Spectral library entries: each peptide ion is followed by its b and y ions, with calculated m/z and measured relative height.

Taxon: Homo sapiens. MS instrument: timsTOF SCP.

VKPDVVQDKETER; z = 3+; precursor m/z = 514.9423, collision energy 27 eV
325.223	54	b3
405.209	13	y3
453.220	31	y7++
502.754	51	y8++
534.252	39	y4
552.288	52	y9++
658.328	100	y11++
662.347	43	y5
777.374	32	y6
905.432	22	y7

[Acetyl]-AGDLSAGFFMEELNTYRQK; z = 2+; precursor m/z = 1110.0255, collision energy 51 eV
286.103	66	b3
399.187	52	b4
486.219	52	b5
557.257	26	b6
594.336	69	y4
614.278	100	b7
695.383	31	y5
761.346	35	b8
809.426	46	y6
908.415	49	b9
922.510	43	y7
1180.596	38	y9
1297.541	31	b12

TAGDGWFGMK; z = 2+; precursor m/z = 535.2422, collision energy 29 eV
230.114	72	b3
278.153	57	y2
335.175	75	y3
345.140	61	b4
402.162	67	b5
482.243	43	y4
668.323	36	y5
725.344	51	y6
792.331	35	b8
840.371	57	y7
897.392	64	y8
968.429	100	y9

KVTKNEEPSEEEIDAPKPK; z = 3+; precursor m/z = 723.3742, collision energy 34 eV
228.171	25	b2
244.166	23	y2
329.218	39	b3
372.261	28	y3
384.734	45	y7++
415.224	40	b7++
449.256	56	y8++
457.313	29	b4
463.751	58	b8++
469.313	91	y4
507.267	33	b9++
513.777	60	y9++
540.350	98	y5
571.356	24	b5
571.788	37	b10++
578.298	69	y10++
636.309	46	b11++
655.377	100	y6
670.341	79	y12++
700.399	23	b6
700.831	45	b12++
757.373	28	b13++
768.461	43	y7
799.383	42	y14++
814.886	39	b14++
829.441	54	b7
850.405	30	b15++
856.405	24	y15++
897.504	22	y8
898.931	25	b16++
920.452	22	y16++
962.979	32	b17++
970.976	16	y17++
1013.526	6	b9
1020.510	23	y18++
1026.547	17	y9
1142.569	9	b10
1155.589	25	y10
1242.621	15	y11
1271.611	11	b11
1339.674	13	y12
1400.654	16	b12

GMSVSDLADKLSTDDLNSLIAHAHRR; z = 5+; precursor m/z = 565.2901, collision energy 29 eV
374.210	62	y6++
430.752	14	y7++
462.202	64	b5
487.294	69	y8++
530.810	58	y9++
577.229	20	b6
587.831	100	y10++
690.313	47	b7
710.835	44	b14++
747.412	57	y6
759.400	69	y13++
761.350	28	b8
768.348	63	b15++
853.440	50	y15++
909.982	76	y16++
974.030	53	y17++
1117.556	28	b11

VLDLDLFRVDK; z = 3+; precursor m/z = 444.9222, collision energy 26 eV
361.208	47	y3
389.235	77	y6++
446.748	100	y7++
503.290	57	y8++
517.309	61	y4
560.803	59	y9++
617.346	94	y10++
664.378	40	y5
777.462	27	y6
892.489	47	y7
1005.573	44	y8
1120.600	41	y9

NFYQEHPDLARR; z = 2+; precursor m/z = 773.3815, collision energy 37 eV
425.182	75	b3
515.341	79	y4
727.421	100	y6
819.342	74	b6
864.480	42	y7

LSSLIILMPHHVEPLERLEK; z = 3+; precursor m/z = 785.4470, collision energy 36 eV
288.155	100	b3
401.239	44	b4
514.324	53	b5
545.341	32	y4
627.408	83	b6
693.878	85	y11++
735.911	42	b13++
740.492	62	b7
742.404	56	y12++
807.925	55	y13++
864.467	67	y14++
871.532	35	b8
884.520	8	y7
921.009	61	y15++
977.551	81	y16++
1077.609	67	y18++
1104.614	15	b19++
1121.125	44	y19++

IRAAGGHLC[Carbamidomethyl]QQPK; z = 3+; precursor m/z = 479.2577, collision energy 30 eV
244.166	51	y2
332.188	85	b7++
341.230	38	b3
388.730	64	b8++
412.267	38	b4
455.732	29	y7++
468.745	100	b9++
469.288	73	b5
500.283	33	y4
526.310	89	b6
532.775	72	b10++
596.804	69	b11++
660.313	62	y5
663.369	27	b7
773.397	34	y6
776.453	6	b8
936.483	44	b9
1024.499	51	y9
1064.542	26	b10

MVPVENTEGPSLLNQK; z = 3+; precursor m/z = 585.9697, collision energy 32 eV
308.195	42	y5++
351.711	45	y6++
427.237	25	b4
428.748	35	y8++
493.269	28	y9++
615.382	100	y5
670.323	21	b6
702.414	85	y6
714.870	37	y13++
812.931	30	y15++
856.489	52	y8
1054.487	47	b10
1086.579	21	y10
1141.519	19	b11